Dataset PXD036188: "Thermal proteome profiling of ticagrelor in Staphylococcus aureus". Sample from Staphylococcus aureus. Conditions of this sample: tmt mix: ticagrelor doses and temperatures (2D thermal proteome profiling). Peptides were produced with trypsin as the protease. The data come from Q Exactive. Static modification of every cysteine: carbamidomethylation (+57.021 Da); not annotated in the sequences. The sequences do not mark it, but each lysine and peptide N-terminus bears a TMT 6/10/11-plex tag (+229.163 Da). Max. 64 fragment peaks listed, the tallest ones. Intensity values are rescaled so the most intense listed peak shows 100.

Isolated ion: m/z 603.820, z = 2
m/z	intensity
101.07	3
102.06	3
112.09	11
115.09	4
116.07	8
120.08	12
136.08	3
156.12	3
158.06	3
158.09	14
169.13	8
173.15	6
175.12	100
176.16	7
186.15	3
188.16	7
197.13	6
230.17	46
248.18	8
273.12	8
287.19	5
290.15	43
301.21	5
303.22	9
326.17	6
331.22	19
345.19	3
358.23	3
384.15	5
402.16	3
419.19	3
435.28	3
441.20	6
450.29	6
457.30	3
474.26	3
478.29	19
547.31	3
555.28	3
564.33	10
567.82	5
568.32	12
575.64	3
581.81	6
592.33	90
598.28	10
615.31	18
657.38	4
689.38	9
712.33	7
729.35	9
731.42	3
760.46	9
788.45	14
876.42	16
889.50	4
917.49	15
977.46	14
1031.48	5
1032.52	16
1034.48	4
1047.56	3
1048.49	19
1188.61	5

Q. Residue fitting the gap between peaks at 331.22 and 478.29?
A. The gap amounts to 147.07; the matching residue is phenylalanine (F) at residue mass 147.07.

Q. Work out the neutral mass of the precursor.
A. Mass (neutral) 1205.625 Da, computed as (m/z − 1.00728) × 2.

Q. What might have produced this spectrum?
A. TFNPVEDR (prob. 99%)

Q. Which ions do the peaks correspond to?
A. 175.12 -> y1, 290.15 -> y2, 419.19 -> y3, 615.31 -> y5, 729.35 -> y6, 876.42 -> y7, 331.22 -> b1, 478.29 -> b2, 592.33 -> b3, 689.38 -> b4, 788.45 -> b5, 917.49 -> b6, 1032.52 -> b7, 158.09 -> y1-17, 273.12 -> y2-17, 402.16 -> y3-17, 598.28 -> y5-17, 712.33 -> y6-17, 303.22 -> a1, 450.29 -> a2, 564.33 -> a3, 760.46 -> a5, 889.50 -> a6, 169.13 -> internal PV-28, 197.13 -> internal PV, 326.17 -> internal PVE, 441.20 -> internal PVED, 102.06 -> imm(E), 112.09 -> imm(R-17), 120.08 -> imm(F), 230.17 -> tag ion

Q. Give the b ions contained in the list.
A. b1, b2, b3, b4, b5, b6 and b7.

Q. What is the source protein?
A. Nitroreductase family protein (GQX52_01075, A0AAP7EHM8), residues 196 to 203; the same sequence is also encoded elsewhere (other genes: 7).